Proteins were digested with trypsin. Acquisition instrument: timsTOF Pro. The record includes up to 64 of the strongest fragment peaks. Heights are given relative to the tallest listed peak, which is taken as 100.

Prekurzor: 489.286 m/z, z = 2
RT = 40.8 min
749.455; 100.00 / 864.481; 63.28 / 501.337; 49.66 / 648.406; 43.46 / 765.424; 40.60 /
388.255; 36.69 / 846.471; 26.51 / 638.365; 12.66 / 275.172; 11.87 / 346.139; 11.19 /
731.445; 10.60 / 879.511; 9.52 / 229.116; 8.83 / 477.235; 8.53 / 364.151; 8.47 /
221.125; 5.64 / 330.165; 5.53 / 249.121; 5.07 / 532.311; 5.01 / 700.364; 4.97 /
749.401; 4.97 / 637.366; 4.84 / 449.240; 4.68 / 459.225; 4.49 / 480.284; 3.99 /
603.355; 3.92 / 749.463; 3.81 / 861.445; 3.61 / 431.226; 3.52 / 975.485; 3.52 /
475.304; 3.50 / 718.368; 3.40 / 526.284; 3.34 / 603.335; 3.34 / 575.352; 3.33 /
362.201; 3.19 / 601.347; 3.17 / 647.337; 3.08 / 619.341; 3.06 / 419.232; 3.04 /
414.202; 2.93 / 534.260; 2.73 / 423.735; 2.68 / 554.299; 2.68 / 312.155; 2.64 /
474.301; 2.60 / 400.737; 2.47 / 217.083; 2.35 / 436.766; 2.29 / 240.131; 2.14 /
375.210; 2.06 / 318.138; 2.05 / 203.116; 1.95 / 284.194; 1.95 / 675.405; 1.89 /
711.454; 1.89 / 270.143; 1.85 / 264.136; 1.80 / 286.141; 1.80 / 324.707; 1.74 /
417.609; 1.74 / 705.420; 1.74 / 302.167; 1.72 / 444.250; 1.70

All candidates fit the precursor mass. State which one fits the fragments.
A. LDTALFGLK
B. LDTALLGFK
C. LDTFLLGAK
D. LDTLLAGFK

Chosen: C (LDTFLLGAK). The number of matched b and y ions is 7 for A, 6 for B, 10 for C and 6 for D.

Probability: 0.99
Peaks accounted for:
- y(7), 749.455
- y(8), 864.481
- y(5), 501.337
- y(6), 648.406
- y(4), 388.255
- y(8)-H2O, 846.471
- y(3), 275.172
- internal DTF-H2O, 346.139
- y(7)-H2O, 731.445
- b(2), 229.116
- b(4), 477.235
- internal DTF, 364.151
- b(3), 330.165
- internal TF, 249.121
- a(4), 449.240
- b(4)-H2O, 459.225
- parent-H2O(2+), 480.284
- y(8)-H2O(2+), 423.735
- b(3)-H2O, 312.155
- internal DT, 217.083
- internal LLG, 284.194
- y(6)(2+), 324.707
- a(3), 302.167